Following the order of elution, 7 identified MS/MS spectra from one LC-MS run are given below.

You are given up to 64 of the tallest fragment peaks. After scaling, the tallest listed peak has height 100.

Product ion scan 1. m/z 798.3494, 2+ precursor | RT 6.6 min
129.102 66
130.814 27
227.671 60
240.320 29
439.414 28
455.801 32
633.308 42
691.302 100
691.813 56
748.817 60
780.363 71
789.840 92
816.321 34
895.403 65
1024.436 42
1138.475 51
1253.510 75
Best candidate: VDKDNEDFQESNR - 0.99
Ions assigned: 633.308 (y5); 780.363 (y6); 895.403 (y7); 1024.436 (y8); 1138.475 (y9); 1253.510 (y10); 691.302 (y11^2); 748.817 (y12^2); 789.840 (parent-NH3^2)

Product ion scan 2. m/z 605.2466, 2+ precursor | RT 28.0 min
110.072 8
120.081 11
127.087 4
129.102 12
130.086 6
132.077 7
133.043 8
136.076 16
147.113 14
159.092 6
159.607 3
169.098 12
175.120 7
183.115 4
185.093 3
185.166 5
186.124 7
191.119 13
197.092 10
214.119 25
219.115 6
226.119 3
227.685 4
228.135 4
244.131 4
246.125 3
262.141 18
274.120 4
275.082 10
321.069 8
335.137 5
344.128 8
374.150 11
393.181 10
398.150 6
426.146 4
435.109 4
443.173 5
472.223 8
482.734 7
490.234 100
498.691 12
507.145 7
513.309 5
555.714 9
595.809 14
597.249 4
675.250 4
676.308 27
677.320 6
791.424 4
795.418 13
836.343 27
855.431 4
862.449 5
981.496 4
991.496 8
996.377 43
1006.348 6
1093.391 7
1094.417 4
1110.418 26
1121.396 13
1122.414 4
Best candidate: VNC(cam)C(cam)WPMDK - 0.99
Ions assigned: 147.113 (y1); 262.141 (y2); 393.181 (y3); 490.234 (y4); 676.308 (y5); 836.343 (y6); 996.377 (y7); 498.691 (y7^2); 1110.418 (y8); 555.714 (y8^2); 214.119 (b2); 374.150 (b3); 129.102 (y1-H2O); 130.086 (y1-NH3); 244.131 (y2-H2O); 472.223 (y4-H2O); 1093.391 (y8-NH3); 197.092 (b2-NH3); 186.124 (a2); 275.082 (internal NC(cam)); 321.069 (internal C(cam)C(cam)); 344.128 (internal PMD); 435.109 (internal NC(cam)C(cam)); 507.145 (internal C(cam)C(cam)W); 133.043 (imm C(cam)); 159.092 (imm W)

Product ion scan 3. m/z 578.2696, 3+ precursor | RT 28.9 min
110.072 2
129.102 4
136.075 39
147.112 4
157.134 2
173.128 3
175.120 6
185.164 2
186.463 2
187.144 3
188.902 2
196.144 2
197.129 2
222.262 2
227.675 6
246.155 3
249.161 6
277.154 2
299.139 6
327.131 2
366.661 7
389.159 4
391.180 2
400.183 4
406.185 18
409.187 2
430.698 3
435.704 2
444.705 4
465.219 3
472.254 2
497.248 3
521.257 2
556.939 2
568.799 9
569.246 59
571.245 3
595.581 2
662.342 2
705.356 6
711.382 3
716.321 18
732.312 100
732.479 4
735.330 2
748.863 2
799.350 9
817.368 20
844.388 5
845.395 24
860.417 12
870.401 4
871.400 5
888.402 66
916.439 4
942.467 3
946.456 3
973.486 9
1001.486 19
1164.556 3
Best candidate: TSLPTEDTATYFC(cam)AR - 0.85
Ions assigned: 175.120 (y1); 246.155 (y2); 406.185 (y3); 716.321 (y5); 817.368 (y6); 409.187 (y6^2); 888.402 (y7); 444.705 (y7^2); 845.395 (b8); 916.439 (b9); 389.159 (y3-NH3); 799.350 (y6-H2O); 400.183 (y6-H2O^2); 870.401 (y7-H2O); 435.704 (y7-H2O^2); 136.075 (imm Y)

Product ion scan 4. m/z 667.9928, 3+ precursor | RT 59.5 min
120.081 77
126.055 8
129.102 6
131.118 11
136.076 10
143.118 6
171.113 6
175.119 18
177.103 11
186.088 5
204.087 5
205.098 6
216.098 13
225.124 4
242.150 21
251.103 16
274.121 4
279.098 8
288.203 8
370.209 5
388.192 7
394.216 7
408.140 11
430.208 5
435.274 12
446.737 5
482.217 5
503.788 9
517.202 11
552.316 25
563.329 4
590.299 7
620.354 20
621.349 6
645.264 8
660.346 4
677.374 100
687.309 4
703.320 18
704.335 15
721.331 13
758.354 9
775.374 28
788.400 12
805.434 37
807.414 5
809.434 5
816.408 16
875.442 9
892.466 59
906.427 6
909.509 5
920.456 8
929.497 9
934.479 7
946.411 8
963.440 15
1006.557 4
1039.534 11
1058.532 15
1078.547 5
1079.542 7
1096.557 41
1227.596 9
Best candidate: LQQGYNAMGFSQGGQFLR - 0.99
Ions assigned: 175.119 (y1); 288.203 (y2); 435.274 (y3); 563.329 (y4); 620.354 (y5); 677.374 (y6); 805.434 (y7); 892.466 (y8); 446.737 (y8^2); 1039.534 (y9); 1096.557 (y10); 1227.596 (y11); 242.150 (b2); 370.209 (b3); 590.299 (b5); 704.335 (b6); 775.374 (b7); 963.440 (b9); 660.346 (y6-NH3); 788.400 (y7-NH3); 875.442 (y8-NH3); 1078.547 (y10-H2O); 225.124 (b2-NH3); 687.309 (b6-NH3); 758.354 (b7-NH3); 946.411 (b9-NH3); 177.103 (internal GF-CO); 186.088 (internal QG); 205.098 (internal GF); 216.098 (internal SQ); 120.081 (imm F); 136.076 (imm Y)

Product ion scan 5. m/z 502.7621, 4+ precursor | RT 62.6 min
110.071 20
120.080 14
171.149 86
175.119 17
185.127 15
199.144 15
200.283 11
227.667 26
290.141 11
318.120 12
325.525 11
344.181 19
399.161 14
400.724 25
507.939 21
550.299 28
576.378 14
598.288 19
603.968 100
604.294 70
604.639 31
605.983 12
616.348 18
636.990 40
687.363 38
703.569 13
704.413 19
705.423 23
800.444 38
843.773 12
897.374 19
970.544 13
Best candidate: VVSSDHEAVNGILHFIDR - 0.90
Ions assigned: 175.119 (y1); 550.299 (y4); 687.363 (y5); 344.181 (y5^2); 800.444 (y6); 400.724 (y6^2); 970.544 (y8); 603.968 (y16^3); 636.990 (y17^3); 199.144 (b2); 171.149 (a2); 110.071 (imm H); 120.080 (imm F)

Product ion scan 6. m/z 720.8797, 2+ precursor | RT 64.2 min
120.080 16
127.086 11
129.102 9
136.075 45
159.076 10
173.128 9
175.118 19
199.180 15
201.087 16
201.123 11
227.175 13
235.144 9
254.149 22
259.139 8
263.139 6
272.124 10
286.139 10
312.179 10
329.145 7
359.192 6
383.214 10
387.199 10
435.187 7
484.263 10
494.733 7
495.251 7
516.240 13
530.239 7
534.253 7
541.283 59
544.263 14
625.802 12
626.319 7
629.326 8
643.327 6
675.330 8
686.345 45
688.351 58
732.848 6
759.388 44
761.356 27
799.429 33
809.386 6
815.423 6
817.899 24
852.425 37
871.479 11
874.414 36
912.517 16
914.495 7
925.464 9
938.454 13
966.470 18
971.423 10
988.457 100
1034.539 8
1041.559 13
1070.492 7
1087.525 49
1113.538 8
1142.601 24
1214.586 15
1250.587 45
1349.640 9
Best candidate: LLTFNPTYC(cam)ALK - 0.90
Ions assigned: 852.425 (y7); 966.470 (y8); 1113.538 (y9); 1214.586 (y10); 227.175 (b2); 129.102 (y1-H2O); 199.180 (a2); 120.080 (imm F); 136.075 (imm Y)

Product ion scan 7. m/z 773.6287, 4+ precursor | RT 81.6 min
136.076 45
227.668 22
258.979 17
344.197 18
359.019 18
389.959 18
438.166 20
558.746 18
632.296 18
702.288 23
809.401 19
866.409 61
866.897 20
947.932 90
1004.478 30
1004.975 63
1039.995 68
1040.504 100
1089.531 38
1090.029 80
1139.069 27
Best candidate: EAGSEDIIVVALYDYEAIHHEDLSFQK - 0.90
Ions assigned: 866.409 (y7); 947.932 (y15^2); 632.296 (y15^3); 1004.478 (y16^2); 1039.995 (y17^2); 1089.531 (y18^2); 1139.069 (y19^2); 702.288 (b7); 136.076 (imm Y); 1004.975 (y16^2 13C); 1040.504 (y17^2 13C); 1090.029 (y18^2 13C)

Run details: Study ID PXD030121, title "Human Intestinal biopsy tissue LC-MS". The sample is from Homo sapiens. Sample details: material: colon biopsy tissue; clinical group: severe ulcerative colitis; treatment: none (no infliximab history). Digestion enzyme: trypsin. Acquired on Orbitrap Exploris 480 with HCD.